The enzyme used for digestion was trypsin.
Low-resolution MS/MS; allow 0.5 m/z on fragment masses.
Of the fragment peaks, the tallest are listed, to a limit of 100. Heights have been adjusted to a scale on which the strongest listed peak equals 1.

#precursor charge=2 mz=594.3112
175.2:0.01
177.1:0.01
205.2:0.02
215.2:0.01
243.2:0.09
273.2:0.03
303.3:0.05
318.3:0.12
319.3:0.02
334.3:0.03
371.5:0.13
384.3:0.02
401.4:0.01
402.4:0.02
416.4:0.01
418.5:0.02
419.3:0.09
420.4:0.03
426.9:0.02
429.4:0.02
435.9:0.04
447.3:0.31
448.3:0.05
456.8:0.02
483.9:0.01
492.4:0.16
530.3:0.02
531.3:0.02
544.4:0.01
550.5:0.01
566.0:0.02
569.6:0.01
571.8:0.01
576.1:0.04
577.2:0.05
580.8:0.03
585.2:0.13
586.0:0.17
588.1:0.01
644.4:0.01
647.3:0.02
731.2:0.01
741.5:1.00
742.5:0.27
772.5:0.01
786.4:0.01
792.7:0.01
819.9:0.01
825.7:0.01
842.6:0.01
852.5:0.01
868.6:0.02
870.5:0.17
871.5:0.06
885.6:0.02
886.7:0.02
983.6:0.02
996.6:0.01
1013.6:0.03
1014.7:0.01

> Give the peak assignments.
303.3 is y2 | 741.5 is y6 | 371.5 is y6^2 | 870.5 is y7 | 435.9 is y7^2 | 492.4 is y8^2 | 205.2 is b2 | 318.3 is b3 | 447.3 is b4 | 1013.6 is b9 | 868.6 is b8-17 | 419.3 is a4 | 585.2 is prec-18^2 | 448.3 is b4+i | 742.5 is y6+i | 871.5 is y7+i | 1014.7 is b9+i

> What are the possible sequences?
GFLEPNNIQR
Assignment confidence: 0.99

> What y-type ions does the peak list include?
y2, y6, y7 and y8.